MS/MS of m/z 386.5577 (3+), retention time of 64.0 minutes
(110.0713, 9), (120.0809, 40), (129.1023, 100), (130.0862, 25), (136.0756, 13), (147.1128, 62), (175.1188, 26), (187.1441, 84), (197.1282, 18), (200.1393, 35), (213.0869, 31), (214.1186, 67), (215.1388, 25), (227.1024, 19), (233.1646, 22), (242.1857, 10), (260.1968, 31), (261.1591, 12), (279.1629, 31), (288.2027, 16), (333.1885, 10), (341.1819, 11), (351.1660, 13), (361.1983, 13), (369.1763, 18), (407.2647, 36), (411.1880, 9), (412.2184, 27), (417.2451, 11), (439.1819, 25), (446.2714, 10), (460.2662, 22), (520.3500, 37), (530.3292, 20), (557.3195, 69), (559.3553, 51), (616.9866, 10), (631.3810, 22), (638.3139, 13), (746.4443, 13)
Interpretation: AKPDPEIFIK - 0.99
Chemical formula: C55H88N12O15
Calculated monoisotopic mass: 1156.6492 Da
Mass error: +1.8 ppm
Explained intensity: 44%
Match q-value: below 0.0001
Protein match: Uncharacterized protein (CHLRE_09g401330v5, A0A2K3DF05)
Location: 152-161
Taxon: Chlamydomonas reinhardtii
Precursor neutral mass: 1156.651 Da
Peak assignments:
- 120.08: imm(F)
- 129.10: y1-H2O
- 130.09: y1-NH3
- 147.11: y1
- 200.14: b2
- 242.19: y2-H2O
- 260.20: y2
- 341.18: internal-KPD
- 407.26: y3
- 412.22: b4
- 439.18: internal-PDPE
- 520.35: y4
- 631.38: y5-H2O
- 638.31: b6
- 746.44: y6

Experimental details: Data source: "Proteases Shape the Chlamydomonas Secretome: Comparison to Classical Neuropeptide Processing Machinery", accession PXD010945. Organism: Chlamydomonas reinhardtii. Soluble secretome of mating Chlamydomonas reinhardtii gametes (plus and minus mixed) was analysed to find proteases and cleaved extracellular matrix proteins such as pherophorins. Proteins were fractionated by SDS-PAGE gel slices and identified by LC-MS/MS. Runs are replicate secretome preparations without a comparison between conditions. Experimental condition: material: soluble secretome of mating gametes; extract: SDS-PAGE gel slice, tryptic digest. The digestion used trypsin. These spectra were measured on Orbitrap Fusion.